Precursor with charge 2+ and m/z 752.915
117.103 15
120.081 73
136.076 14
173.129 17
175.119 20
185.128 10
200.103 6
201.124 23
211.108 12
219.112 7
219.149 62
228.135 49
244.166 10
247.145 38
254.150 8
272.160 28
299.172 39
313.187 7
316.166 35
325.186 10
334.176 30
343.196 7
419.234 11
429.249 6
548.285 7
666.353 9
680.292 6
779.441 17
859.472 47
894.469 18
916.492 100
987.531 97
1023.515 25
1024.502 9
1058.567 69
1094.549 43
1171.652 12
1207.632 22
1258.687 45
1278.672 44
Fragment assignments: 175.119 y1 +R, 548.285 y4 +EIM, 859.472 y7 +PTL, 916.492 y8 +G, 987.531 y9 +A, 1058.567 y10 +A, 1171.652 y11 +L, 1258.687 y12 +S, 247.145 b2 +FV, 334.176 b3 +S, 316.166 b3-18, 429.249 b4-18, 219.149 a2, 173.129 int(SL-28), 185.128 int(LA), 200.103 int(AAG), 201.124 int(SL), 254.150 int(SLA-18), 272.160 int(SLA), 313.187 int(LAAG), 343.196 int(SLAA), 120.081 immonium F
Peptide matches:
1. FVSLAAGPTLEIMR (confidence 99%)
Modified residues: none | Molecular formula: C68H113N17O19S | Explained intensity: 67% | Cleavages seen: 8 of 13

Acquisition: Proteolysis was carried out with trypsin. MS instrument: Q Exactive.